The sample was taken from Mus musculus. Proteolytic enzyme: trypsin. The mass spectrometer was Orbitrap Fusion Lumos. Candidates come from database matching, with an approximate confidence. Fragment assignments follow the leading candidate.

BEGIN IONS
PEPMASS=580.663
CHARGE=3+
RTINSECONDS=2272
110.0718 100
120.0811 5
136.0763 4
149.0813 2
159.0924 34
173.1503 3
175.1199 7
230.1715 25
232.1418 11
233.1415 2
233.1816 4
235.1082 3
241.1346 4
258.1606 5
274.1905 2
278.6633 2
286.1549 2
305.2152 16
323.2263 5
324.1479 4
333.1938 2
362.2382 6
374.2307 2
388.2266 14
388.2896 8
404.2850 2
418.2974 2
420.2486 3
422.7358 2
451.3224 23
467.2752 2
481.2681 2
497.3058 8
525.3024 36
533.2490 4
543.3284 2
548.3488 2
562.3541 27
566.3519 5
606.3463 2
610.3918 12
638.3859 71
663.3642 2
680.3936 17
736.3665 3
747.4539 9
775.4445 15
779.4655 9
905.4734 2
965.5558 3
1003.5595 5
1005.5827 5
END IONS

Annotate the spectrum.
[(451.32, "y1 +K(+304.21)"), (566.35, "y2 +D"), (680.39, "y3 +N"), (779.47, "y4 +V"), (362.24, "b1 +(+304.21)-G"), (525.30, "b2 +Y"), (638.39, "b3 +L"), (775.44, "b4 +H"), (388.23, "b4++"), (481.27, "b5++ +W"), (663.36, "y3-NH3"), (497.31, "a2"), (610.39, "a3"), (747.45, "a4"), (258.16, "internal WV-CO"), (286.15, "internal WV"), (324.15, "internal HW"), (110.07, "imm(H)"), (136.08, "imm(Y)"), (159.09, "imm(W)"), (305.22, "cleaved tag")]

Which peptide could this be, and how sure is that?
(+304.21)-GYLHWVNDK(+304.21) (99%)

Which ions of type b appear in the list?
b1, b2, b3, b4 and b5.

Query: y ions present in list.
y1, y2, y3 and y4.

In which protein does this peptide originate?
Phosphatidate phosphatase LPIN2 (Lpin2, Q99PI5), residues 743 to 751.

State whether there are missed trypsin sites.
None.